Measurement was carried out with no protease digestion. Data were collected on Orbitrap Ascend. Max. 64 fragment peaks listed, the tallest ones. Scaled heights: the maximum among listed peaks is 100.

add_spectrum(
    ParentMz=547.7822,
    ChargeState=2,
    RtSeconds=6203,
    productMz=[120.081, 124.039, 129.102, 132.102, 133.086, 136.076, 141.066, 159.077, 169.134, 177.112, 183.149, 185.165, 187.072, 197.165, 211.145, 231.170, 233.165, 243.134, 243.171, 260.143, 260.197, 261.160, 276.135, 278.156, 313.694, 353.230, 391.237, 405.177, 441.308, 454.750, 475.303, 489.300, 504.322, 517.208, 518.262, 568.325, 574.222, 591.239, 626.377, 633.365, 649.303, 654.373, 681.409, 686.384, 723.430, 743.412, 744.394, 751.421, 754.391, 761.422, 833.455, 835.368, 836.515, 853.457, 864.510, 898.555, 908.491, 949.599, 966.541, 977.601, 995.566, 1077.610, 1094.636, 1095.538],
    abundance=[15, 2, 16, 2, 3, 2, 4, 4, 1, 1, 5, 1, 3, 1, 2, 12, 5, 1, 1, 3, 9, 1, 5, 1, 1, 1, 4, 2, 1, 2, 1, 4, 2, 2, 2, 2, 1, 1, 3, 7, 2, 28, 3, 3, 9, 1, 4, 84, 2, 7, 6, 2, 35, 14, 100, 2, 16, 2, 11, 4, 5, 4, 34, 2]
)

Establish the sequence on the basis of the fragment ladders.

The precursor appears at m/z 547.7822 with charge 2+; its neutral mass is 1093.550 Da.

We read the y series from the C-terminus, starting from water plus a proton (19.018):
y1 132.102: +113.084 = L/I
y2 260.197: +128.095 = K
y3 391.237: +131.040 = M
y4 504.322: +113.085 = L/I
y5 633.365: +129.043 = E
y6 761.422: +128.057 = Q
y7 908.491: +147.069 = F
From the final y ion to the full peptide (MH+): 186.07 = a gap, perhaps W, or A + D, or E + G

Start at 1.007 (a proton) and follow the b series from the N-terminus:
b ion 187.072: +186.065 = a gap, perhaps W, or A + D, or E + G
b ion 591.239: +404.167 = a gap, not read here
b ion 835.368: +244.129 = a gap, perhaps F + P, or L/I + M
Final b -> MH+ less water: 241.18 = a gap, perhaps K + L/I

Together the steps give [gap 186.065]FQELMKL, with each open stretch written as its mass. I and L are not distinguished.

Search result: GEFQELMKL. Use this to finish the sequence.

GE weighs 186.064, for the gap of 186.065.
Peptide mass: 1093.548 Da (calculated).

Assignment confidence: 99%
Labelled peaks:
mz,ion
132.10,y1
260.20,y2
391.24,y3
504.32,y4
633.37,y5
761.42,y6
908.49,y7
454.75,y7 2+
187.07,b2
591.24,b5
835.37,b7
243.17,y2-NH3
743.41,y6-H2O
744.39,y6-NH3
159.08,a2
120.08,imm F